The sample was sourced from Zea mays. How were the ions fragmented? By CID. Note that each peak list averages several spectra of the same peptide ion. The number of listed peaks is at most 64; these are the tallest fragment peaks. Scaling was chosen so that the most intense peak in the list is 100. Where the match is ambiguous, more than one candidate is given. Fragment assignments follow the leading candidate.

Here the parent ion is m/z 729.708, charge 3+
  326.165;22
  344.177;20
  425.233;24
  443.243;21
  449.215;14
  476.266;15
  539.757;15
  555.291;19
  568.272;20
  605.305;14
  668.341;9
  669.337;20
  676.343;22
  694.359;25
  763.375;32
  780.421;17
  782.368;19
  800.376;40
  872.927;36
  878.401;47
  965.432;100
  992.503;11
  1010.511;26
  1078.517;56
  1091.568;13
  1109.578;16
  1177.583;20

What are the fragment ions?
476.27 y4; 605.31 y5; 676.34 y6; 763.38 y7; 878.40 y8; 965.43 y9; 1078.52 y10; 539.76 y10^2+; 1177.58 y11; 694.36 y13^2+; 872.93 y16^2+; 344.18 b3; 443.24 b4; 669.34 b6; 800.38 b7; 1010.51 b9; 1109.58 b10; 326.17 b3-H2O; 425.23 b4-H2O; 782.37 b7-H2O; 992.50 b9-H2O; 1091.57 b10-H2O; 568.27 PEMPL internal

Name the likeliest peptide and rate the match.
IETVPEMPLVISDSAESIEK, 99%

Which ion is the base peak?
That peak, m/z 965.432, is y9: the last 9 residues (SDSAESIEK), charge 1+.

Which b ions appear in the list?
b3, b4, b6, b7, b9 and b10.

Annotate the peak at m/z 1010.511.
m/z 1010.511 is b9: the first 9 residues (IETVPEMPL), charge 1+.